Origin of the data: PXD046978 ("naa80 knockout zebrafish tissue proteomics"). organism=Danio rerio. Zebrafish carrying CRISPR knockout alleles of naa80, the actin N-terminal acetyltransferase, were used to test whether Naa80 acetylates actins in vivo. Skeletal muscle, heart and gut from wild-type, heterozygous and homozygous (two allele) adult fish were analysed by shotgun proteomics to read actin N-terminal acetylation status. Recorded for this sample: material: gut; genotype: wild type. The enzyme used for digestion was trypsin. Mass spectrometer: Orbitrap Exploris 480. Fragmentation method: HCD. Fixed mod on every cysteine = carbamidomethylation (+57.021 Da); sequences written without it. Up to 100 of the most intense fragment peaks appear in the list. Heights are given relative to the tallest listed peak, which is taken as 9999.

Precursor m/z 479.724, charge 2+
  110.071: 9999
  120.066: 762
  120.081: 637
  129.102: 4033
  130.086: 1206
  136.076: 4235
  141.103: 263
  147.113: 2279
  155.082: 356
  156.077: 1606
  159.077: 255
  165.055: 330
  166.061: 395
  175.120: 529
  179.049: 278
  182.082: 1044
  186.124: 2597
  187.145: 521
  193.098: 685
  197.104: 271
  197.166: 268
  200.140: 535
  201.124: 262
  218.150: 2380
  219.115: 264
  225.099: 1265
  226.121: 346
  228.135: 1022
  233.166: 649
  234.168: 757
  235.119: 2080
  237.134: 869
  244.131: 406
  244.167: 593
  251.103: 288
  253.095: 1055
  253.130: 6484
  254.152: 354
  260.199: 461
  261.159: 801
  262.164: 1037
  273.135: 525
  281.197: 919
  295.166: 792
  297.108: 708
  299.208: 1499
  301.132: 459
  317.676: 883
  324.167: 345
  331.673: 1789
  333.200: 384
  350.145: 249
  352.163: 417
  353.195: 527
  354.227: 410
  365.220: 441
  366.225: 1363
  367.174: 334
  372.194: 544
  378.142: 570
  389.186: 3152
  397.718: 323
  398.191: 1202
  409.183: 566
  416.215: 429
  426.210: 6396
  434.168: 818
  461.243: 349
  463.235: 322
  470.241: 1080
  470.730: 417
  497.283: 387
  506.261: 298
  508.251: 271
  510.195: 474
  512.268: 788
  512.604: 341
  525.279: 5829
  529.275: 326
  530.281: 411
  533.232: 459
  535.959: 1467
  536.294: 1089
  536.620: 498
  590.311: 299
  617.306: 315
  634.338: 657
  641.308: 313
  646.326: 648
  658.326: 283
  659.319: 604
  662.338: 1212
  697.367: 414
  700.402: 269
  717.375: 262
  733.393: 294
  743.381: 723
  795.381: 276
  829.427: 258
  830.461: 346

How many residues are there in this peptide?
It has 8 residues.

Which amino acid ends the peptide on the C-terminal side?
Tyrosine (Y).

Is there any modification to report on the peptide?
No reportable modification.

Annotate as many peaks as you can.
y1 at 182.08, y2 at 297.11, y3 at 434.17, y4 at 533.23, b4 at 426.21, b5 at 525.28, b6 at 662.34, b6++ at 331.67, b7++ at 389.19, b2-NH3 at 197.10, b4-NH3 at 409.18, b5-NH3 at 508.25, a5 at 497.28, DVH internal at 352.16, H immonium at 110.07, Y immonium at 136.08

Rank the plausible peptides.
RGPDVHDY
Posterior probability: 85%

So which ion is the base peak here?
The ion H immonium accounts for m/z 110.071: the immonium ion of histidine.

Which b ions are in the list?
b4, b5, b6 and b7.

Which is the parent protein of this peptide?
Keratin, type I cytoskeletal 18 (krt18, Q7ZTS4), residues 123 to 130; the same sequence is also encoded elsewhere (other genes: 1).

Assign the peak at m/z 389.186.
The peak at m/z 389.186 comes from b7++, that is, the first 7 residues (RGPDVHD), charge 2+.